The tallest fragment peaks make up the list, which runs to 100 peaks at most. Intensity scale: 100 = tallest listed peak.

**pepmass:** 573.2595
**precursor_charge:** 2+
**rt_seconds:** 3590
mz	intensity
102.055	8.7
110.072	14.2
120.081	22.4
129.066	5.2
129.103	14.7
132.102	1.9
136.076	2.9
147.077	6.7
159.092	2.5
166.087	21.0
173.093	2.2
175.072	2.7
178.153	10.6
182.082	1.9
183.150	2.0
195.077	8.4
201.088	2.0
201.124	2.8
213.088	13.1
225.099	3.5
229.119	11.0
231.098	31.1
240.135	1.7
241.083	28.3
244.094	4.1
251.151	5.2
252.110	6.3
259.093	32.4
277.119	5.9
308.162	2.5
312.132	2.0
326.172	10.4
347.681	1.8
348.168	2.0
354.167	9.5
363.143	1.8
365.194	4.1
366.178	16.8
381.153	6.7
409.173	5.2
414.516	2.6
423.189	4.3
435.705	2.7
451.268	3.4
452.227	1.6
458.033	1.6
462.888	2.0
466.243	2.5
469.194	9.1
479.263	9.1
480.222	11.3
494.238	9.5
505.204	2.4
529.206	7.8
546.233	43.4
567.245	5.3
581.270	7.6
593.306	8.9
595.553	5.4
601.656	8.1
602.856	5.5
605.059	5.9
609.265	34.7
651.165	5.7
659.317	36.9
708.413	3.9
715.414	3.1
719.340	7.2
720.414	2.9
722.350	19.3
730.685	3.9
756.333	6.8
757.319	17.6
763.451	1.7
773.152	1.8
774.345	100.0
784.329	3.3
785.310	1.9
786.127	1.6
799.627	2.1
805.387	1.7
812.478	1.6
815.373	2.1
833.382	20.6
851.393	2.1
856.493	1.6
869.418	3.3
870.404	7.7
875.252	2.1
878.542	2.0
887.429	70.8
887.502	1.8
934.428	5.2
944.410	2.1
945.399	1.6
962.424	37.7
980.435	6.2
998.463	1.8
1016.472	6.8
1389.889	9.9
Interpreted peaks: 166.087 is y1 +F | 409.173 is y3 +NE | 546.233 is y4 +H | 659.317 is y5 +I | 774.345 is y6 +D | 887.429 is y7 +I | 1016.472 is y8 +E | 259.093 is b2 +EE | 851.393 is b7 | 980.435 is b8 +E | 277.119 is y2-H2O | 529.206 is y4-NH3 | 756.333 is y6-H2O | 757.319 is y6-NH3 | 869.418 is y7-H2O | 870.404 is y7-NH3 | 435.705 is y7-NH3²⁺ | 998.463 is y8-H2O | 241.083 is b2-H2O | 354.167 is b3-H2O | 469.194 is b4-H2O | 719.340 is b6-H2O | 833.382 is b7-H2O | 962.424 is b8-H2O | 102.055 is a1 | 231.098 is a2 | 201.124 is internal-ID-CO | 229.119 is internal-ID | 244.094 is internal-NE | 251.151 is internal-IH | 252.110 is internal-HN | 363.143 is internal-HNE-H2O | 365.194 is internal-IHN | 366.178 is internal-DIH | 381.153 is internal-HNE | 479.263 is internal-IDIH | 480.222 is internal-DIHN | 494.238 is internal-IHNE | 110.072 is imm H | 120.081 is imm F
ID: EEIDIHNEF
Chance of being right: 99%
PTMs: none; Calculated mass: 1144.5037 Da; Precursor error: +0.7 ppm; Cleavages seen: 8 of 8; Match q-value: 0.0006; Protein match: Polyphosphoinositide phosphatase (FIG4, Q92562); Taxon: Homo sapiens; Precursor neutral mass: 1144.504 Da

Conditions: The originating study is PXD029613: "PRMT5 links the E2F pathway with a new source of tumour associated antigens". Sample species: Homo sapiens. The sample: strain: HCT116; material: colon cancer cells. No protease was added before measurement. Acquisition instrument: Orbitrap Fusion Lumos.